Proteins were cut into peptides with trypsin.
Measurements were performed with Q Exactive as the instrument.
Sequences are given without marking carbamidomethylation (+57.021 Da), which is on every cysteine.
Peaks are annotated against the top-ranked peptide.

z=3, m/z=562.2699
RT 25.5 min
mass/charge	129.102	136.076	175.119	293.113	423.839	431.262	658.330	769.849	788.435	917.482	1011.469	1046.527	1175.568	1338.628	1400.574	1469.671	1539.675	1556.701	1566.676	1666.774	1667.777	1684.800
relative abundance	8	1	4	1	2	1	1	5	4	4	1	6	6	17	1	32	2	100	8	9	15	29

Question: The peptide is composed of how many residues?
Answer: 13 residues long.

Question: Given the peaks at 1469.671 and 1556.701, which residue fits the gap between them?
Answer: The spacing of 87.030 matches serine (S), whose residue mass is 87.032.

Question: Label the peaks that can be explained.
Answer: Y immonium at 136.076, y1 at 175.119, int. YE at 293.113, y5-NH3 at 658.330, y12-H2O++ at 769.849, y6 at 788.435, y7 at 917.482, y8 at 1046.527, y9 at 1175.568, y10 at 1338.628, y11 at 1469.671, y12-NH3 at 1539.675, y12 at 1556.701, precursor at 1684.800

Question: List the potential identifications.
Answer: KSMYEEEINETRR - 99%